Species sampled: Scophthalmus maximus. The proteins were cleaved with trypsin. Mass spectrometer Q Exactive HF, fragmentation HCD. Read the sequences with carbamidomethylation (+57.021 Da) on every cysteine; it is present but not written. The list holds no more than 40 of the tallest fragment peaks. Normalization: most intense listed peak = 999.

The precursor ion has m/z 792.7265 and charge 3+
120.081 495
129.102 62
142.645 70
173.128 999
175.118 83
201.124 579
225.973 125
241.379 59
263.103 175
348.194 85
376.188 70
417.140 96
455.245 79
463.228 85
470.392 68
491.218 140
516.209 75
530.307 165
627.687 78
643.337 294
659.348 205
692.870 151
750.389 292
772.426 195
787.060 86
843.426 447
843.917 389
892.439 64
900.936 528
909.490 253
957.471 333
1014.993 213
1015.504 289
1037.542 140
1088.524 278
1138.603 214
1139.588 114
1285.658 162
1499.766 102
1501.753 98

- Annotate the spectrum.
  * 175.118 = y1+ +R
* 530.307 = y5+
* 659.348 = y6+ +E
* 772.426 = y7+ +I
* 909.490 = y8+ +H
* 455.245 = y8++
* 1037.542 = y9+ +Q
* 1138.603 = y10+ +T
* 1285.658 = y11+ +F
* 643.337 = y11++
* 692.870 = y12++ +V
* 1499.766 = y13+ +D
* 750.389 = y13++
* 843.426 = y14++ +W
* 900.936 = y15++ +D
* 957.471 = y16++ +L
* 1014.993 = y17++ +D
* 1088.524 = y18++ +F
* 201.124 = b2+ +SL
* 348.194 = b3+ +F
* 463.228 = b4+ +D
* 892.439 = y15-NH3++
* 173.128 = a2+
* 787.060 = parent-NH3+++
* 263.103 = internal FD
* 376.188 = internal LFD
* 417.140 = internal DWD
* 491.218 = internal FDLD
* 516.209 = internal DWDV
* 120.081 = immonium F

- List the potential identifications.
  1. SLFDLDWDVFTQHIEGAINR, very strong

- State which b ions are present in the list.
  b2, b3 and b4.

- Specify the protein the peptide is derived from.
  Sarcosine dehydrogenase, mitochondrial (SMAX5B_003545, A0A2U9CF63), residues 345 to 364.

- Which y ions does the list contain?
  y1, y5, y6, y7, y8, y9, y10, y11, y12, y13, y14, y15, y16, y17 and y18.